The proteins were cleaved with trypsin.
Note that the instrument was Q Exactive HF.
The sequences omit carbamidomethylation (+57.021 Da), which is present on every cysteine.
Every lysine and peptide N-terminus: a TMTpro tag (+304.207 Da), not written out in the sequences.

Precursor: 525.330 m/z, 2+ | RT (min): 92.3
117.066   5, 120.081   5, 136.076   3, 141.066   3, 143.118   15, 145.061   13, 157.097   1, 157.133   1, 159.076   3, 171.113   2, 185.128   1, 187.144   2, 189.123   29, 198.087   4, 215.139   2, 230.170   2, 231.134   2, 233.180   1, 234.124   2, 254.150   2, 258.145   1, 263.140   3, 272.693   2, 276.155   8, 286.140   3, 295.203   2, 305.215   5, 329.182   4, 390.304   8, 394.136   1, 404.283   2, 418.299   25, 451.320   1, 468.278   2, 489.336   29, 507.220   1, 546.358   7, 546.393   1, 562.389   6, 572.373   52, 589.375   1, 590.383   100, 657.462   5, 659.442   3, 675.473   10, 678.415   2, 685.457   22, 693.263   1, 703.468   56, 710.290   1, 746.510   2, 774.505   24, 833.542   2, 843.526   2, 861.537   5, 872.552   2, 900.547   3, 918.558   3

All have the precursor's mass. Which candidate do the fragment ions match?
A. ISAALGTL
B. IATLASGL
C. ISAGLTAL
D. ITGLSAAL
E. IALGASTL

B, namely IATLASGL.

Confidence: confident
Peak assignments: b3 590.383, b4 703.468, b3-H2O 572.373, y2 189.123, b2 489.336, b1 418.299, b5 774.505, b4-H2O 685.457, SG internal 145.061, a4 675.473, y3 276.155, a1 390.304, a3 562.389, cleaved tag 305.215, SG-CO internal 117.066, b6 861.537, y4-H2O 329.182, AS internal 159.076, AS-H2O internal 141.066, b7-H2O 900.547, b7 918.558, y2-H2O 171.113, a5 746.510, b6-H2O 843.526, a6 833.542, TL internal 215.139, TL-CO internal 187.144, y3-H2O 258.145, LA internal 185.128, LA-CO internal 157.133